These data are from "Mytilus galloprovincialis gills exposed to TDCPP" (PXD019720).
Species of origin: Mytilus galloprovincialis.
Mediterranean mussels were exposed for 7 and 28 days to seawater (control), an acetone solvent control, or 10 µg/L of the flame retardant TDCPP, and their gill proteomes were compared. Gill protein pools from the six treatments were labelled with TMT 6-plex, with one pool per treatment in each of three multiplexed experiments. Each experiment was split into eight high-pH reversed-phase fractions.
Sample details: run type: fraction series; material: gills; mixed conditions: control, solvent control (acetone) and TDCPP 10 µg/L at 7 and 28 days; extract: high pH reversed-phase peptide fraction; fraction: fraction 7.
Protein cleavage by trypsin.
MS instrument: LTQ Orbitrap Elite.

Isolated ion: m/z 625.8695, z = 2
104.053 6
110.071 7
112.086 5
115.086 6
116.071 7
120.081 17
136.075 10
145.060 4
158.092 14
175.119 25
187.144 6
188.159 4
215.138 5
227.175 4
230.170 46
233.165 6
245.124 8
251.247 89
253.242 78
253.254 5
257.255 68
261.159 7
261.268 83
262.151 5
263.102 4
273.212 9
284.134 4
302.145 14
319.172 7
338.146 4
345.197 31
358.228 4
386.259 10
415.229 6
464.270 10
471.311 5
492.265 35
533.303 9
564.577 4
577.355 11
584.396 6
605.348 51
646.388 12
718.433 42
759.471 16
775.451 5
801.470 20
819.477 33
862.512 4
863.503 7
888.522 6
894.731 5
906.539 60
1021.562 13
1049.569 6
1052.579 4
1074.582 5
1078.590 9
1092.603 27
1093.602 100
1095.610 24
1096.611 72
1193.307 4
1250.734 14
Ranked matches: {"[+229.1629]-DFILTIGSR": "99%"}
PTMs: a TMT 6/10/11-plex tag on the N-terminus; Molecular formula: C54[13C]4H96N13[15N]O16; Monoisotopic mass: 1249.7233 Da; Precursor error: +0.9 ppm; Explained intensity: 41%; Bonds covered: 8 of 8; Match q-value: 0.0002; Protein match: Formimidoyltransferase-cyclodeaminase (MGAL_10B006279, A0A8B6BG81); Residues: 359-367; Species: Mytilus galloprovincialis; Measured neutral mass: 1249.724 Da
Peaks accounted for:
- 112.086: imm R-17
- 120.081: imm F
- 158.092: y1-17
- 175.119: y1
- 230.170: tag ion
- 245.124: y2-17
- 262.151: y2
- 302.145: y3-17
- 319.172: y3
- 345.197: b1
- 415.229: y4-17
- 464.270: a2
- 492.265: b2
- 533.303: y5
- 577.355: a3
- 605.348: b3
- 646.388: y6
- 718.433: b4
- 759.471: y7
- 801.470: b5-18
- 819.477: b5
- 888.522: y8-18
- 906.539: y8
- 1250.734: precursor